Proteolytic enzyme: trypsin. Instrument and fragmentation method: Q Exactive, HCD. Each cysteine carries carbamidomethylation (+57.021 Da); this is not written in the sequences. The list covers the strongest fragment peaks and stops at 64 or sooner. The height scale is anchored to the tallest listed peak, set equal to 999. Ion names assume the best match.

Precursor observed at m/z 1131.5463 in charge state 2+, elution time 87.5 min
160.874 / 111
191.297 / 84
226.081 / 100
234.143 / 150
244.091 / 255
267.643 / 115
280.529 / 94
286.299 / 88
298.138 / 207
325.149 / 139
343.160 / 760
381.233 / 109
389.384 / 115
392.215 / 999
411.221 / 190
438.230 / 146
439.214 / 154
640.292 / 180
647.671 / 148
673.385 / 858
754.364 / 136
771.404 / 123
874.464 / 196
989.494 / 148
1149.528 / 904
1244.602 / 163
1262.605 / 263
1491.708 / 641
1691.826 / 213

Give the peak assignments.
b2-18 226.08 | y2 234.14 | b2 244.09 | b3-18 325.15 | b3 343.16 | y4 392.22 | b4-18 438.23 | b4-17 439.21 | b6-18 640.29 | y7 673.39 | b7-17 754.36 | b7 771.40 | y9 874.46 | y10 989.49 | y11 1149.53 | y12-18 1244.60 | y12 1262.61 | y14 1491.71 | y16 1691.83

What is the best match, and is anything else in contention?
QDVIDSLTQICDSNPAISASK (99%)

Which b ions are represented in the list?
b2, b3 and b7.

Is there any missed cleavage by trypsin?
Zero.

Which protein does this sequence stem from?
Golgi SNAP receptor complex member 1 (GOS1, P38736), residues 58 to 78.